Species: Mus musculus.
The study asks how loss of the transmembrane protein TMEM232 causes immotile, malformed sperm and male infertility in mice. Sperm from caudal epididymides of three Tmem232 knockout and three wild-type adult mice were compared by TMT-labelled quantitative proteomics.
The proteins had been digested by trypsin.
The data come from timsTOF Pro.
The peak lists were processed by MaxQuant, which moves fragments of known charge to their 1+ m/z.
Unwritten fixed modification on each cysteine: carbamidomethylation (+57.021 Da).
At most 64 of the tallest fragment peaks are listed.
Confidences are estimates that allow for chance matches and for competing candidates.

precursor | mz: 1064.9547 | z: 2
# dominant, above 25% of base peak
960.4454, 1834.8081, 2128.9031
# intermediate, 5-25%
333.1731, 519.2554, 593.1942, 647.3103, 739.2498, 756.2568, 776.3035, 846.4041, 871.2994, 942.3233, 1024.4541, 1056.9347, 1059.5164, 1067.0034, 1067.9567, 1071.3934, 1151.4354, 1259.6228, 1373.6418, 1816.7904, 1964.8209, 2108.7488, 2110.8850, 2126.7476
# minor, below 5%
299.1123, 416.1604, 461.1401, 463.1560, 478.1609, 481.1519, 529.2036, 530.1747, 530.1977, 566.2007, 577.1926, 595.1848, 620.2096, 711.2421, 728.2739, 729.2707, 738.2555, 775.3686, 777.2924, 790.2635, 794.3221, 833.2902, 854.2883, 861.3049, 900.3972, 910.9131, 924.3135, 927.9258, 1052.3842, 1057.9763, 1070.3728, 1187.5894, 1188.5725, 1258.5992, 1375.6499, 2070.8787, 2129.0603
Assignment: MEW[Dioxidation]NYDAQVNAQQWADK, probability 65%; M[Dioxidation]EWNYDAQVNAQQWADK, probability 20%
Observed mass: 2127.895 Da
Annotation (top candidate): 333.1731 (y3), 461.1401 (b3-H2O), 519.2554 (y4), 593.1942 (b4), 647.3103 (y5), 738.2555 (b5-H2O), 739.2498 (b5-NH3), 756.2568 (b5), 775.3686 (y6), 846.4041 (y7), 871.2994 (b6), 924.3135 (b7-H2O), 942.3233 (b7), 960.4454 (y8), 1052.3842 (b8-H2O), 1059.5164 (y9), 1070.3728 (b8), 1151.4354 (b9-H2O), 1187.5894 (y10), 1258.5992 (y11), 1373.6418 (y12), 1964.8209 (b16-H2O)